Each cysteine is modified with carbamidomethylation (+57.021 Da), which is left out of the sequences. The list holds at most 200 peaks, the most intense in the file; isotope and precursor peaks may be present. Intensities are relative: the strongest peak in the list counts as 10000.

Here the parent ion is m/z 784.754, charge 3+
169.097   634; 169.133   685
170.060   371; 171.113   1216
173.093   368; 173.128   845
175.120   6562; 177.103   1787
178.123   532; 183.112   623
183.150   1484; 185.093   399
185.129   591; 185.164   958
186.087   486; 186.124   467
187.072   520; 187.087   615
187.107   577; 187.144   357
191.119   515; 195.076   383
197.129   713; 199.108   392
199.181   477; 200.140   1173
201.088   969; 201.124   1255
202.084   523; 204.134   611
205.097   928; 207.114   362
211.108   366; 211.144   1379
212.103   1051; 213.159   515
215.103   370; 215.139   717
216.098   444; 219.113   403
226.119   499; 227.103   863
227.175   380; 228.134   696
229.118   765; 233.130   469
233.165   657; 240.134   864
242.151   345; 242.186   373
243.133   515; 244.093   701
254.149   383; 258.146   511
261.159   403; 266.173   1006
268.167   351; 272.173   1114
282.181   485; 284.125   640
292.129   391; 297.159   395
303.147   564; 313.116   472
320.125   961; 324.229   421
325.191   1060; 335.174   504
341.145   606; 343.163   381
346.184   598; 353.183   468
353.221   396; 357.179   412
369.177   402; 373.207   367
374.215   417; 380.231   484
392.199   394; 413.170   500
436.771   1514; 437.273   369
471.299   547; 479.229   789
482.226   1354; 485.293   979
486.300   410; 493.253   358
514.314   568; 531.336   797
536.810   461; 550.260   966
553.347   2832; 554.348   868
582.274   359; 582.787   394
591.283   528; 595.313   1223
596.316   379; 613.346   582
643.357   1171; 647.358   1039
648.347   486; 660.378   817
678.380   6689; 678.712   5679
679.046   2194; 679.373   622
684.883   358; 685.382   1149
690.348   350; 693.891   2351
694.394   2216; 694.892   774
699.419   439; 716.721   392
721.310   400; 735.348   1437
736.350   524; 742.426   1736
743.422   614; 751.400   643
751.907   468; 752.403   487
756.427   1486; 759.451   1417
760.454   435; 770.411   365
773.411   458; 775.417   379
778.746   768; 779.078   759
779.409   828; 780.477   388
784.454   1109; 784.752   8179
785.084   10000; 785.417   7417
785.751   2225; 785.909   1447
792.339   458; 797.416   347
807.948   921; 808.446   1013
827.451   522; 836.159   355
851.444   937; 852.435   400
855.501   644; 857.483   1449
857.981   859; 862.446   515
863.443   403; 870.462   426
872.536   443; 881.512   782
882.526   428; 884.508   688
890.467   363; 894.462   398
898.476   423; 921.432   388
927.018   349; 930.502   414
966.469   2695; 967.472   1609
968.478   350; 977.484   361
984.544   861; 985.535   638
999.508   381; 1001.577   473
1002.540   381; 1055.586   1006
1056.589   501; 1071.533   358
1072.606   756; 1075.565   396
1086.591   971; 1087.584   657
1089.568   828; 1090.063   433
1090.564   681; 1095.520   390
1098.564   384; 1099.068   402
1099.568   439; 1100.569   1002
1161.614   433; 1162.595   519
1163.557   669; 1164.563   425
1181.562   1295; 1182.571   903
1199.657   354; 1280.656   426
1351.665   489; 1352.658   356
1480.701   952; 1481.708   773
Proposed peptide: GFDYRVLDQSVAEIVETVRR (high)
Calculated monoisotopic mass: 2351.2234 Da
Explained intensity: 62%
Backbone bonds with an ion: 14 of 19
Observed mass: 2351.240 Da
Order not fixed by the main ion series: G1-F2, Y4-R5, Q9-S10, T17-R19
Assigned peaks:
169.097,internal SV-18
171.113,internal VA
173.093,internal AE-28
173.128,internal TV-28
175.120,y1
177.103,a2
183.112,internal TV-18
185.164,internal VL-28
187.087,b2-18
187.107,internal SV
201.088,internal AE
201.124,internal TV
205.097,b2
213.159,internal VL
215.139,internal EI-28
216.098,internal QS
229.118,internal LD
240.134,internal SVA-18
243.133,internal EI
244.093,internal DQ
258.146,internal SVA
266.173,y4^2+
292.129,a3
320.125,b3
357.179,internal LDQ
380.231,y6^2+
436.771,y7^2+
437.273,y7^2+ 13C
514.314,y4-17
531.336,y4
536.810,y9^2+
582.274,b10-18^2+
591.283,b10^2+
643.357,y5-17
660.378,y5
678.380,y17^3+
678.712,y17^3+ 13C
679.046,y17^3+ 13C2
684.883,y12-18^2+
685.382,y12-17^2+
693.891,y12^2+
694.394,y12^2+ 13C
694.892,y12^2+ 13C2
716.721,y18^3+
742.426,y6-17
751.400,y13^2+
751.907,y13^2+ 13C
752.403,y13^2+ 13C2
759.451,y6
760.454,y6 13C
778.746,parent-18^3+
779.078,parent-18^3+ 13C
779.409,parent-18^3+ 13C2
784.752,parent^3+
785.084,parent^3+ 13C
785.417,parent^3+ 13C2
785.751,parent^3+ 13C3
807.948,y14^2+
808.446,y14^2+ 13C
851.444,b7
855.501,y7-17
857.483,y15^2+
857.981,y15^2+ 13C
872.536,y7
927.018,y16-17^2+
966.469,b8
967.472,b8 13C
968.478,b8 13C2
984.544,y8-17
1001.577,y8
1055.586,y9-17
1056.589,y9-17 13C
1072.606,y9
1089.568,b19^2+
1090.063,b19^2+ 13C
1090.564,b19^2+ 13C2
1163.557,b10-18
1164.563,b10-18 13C
1181.562,b10
1182.571,b10 13C
1351.665,b12
1352.658,b12 13C
1480.701,b13
1481.708,b13 13C

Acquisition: Biological source: Nitrospira moscoviensis. Sample conditions: strain: M-1; genome: NZ_CP011801.1; material: cells; medium: NOB mineral salts medium with nitrite; setting: membrane bioreactor, steady state; extract: membrane protein fraction (DDM solubilised). The digest was prepared with trypsin. Acquisition was done on Q Exactive.